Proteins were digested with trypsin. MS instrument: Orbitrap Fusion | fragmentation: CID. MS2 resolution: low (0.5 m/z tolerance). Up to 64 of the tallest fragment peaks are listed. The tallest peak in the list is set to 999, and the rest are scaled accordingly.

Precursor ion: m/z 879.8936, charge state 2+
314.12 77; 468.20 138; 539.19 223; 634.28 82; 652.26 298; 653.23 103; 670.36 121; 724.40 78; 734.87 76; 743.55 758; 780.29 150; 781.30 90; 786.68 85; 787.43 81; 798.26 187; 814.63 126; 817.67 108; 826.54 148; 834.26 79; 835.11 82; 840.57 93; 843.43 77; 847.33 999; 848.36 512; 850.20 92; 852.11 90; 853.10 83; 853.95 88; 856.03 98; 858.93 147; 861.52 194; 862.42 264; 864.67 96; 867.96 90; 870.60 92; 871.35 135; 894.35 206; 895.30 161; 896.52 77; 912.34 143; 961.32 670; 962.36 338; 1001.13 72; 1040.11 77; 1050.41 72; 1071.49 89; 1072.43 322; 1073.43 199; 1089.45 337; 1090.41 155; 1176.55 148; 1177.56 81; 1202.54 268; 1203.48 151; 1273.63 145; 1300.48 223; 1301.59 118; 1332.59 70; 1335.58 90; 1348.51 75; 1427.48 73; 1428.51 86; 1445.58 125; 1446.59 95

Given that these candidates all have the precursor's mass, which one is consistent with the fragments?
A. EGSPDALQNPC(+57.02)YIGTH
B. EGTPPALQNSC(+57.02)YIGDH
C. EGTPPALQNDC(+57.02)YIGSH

A. b and y ion matches: 13 for A, 1 for B and 1 for C.

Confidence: 99%
Annotation:
y7+: 847.33
y13++: 743.55
y8+: 961.32
y7+ isotope: 848.36
y8+ isotope: 962.36
y9+: 1089.45
y9-NH3+: 1072.43
b7-H2O+: 652.26
y10+: 1202.54
b6-H2O+: 539.19
b9-H2O+: 894.35
y9-NH3+ isotope: 1073.43
b8+: 798.26
y9+ isotope: 1090.41
y10+ isotope: 1203.48
b8-H2O+: 780.29
y11+: 1273.63
b9+: 912.34
b5-H2O+: 468.20
b13+: 1445.58
b7+: 670.36
b7-H2O+ isotope: 653.23
b13+ isotope: 1446.59
b13-NH3+: 1428.51
y3+: 314.12
b13-H2O+: 1427.48
b12+: 1332.59